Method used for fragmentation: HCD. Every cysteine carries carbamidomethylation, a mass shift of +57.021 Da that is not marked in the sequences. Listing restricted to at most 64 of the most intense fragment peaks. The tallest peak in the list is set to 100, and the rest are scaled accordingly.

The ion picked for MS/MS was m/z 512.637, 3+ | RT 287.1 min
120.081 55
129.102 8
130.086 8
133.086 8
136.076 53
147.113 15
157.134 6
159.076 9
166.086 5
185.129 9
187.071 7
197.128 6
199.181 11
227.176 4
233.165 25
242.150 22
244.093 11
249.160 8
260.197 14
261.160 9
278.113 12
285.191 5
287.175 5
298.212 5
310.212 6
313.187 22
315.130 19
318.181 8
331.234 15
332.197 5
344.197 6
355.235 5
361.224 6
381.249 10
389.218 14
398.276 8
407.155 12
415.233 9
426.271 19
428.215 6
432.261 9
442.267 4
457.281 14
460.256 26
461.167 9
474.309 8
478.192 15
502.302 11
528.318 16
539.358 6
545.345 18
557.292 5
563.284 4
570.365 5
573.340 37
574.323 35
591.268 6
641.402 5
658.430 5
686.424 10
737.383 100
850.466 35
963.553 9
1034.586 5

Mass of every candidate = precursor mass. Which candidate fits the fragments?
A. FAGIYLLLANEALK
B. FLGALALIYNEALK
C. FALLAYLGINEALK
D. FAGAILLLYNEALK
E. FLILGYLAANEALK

Pick B, FLGALALIYNEALK.

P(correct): 99%
Fragment annotation: 120.081 -> F immonium, 129.102 -> y1-H2O, 130.086 -> y1-NH3, 136.076 -> Y immonium, 147.113 -> y1, 157.134 -> AL-CO internal, 185.129 -> AL internal, 199.181 -> LI-CO internal, 227.176 -> LI internal, 233.165 -> a2, 242.150 -> LGA internal, 244.093 -> NE internal, 260.197 -> y2, 261.160 -> b2, 278.113 -> YN internal, 298.212 -> LAL internal, 313.187 -> GALA internal, 315.130 -> NEA internal, 318.181 -> b3, 331.234 -> y3, 355.235 -> LGAL internal, 361.224 -> a4, 389.218 -> b4, 407.155 -> YNE internal, 428.215 -> NEAL internal, 442.267 -> y4-H2O, 474.309 -> a5, 478.192 -> YNEA internal, 502.302 -> b5, 545.345 -> a6, 557.292 -> y5-NH3, 573.340 -> b6, 574.323 -> y5, 658.430 -> a7, 686.424 -> b7, 737.383 -> y6, 850.466 -> y7, 963.553 -> y8, 1034.586 -> y9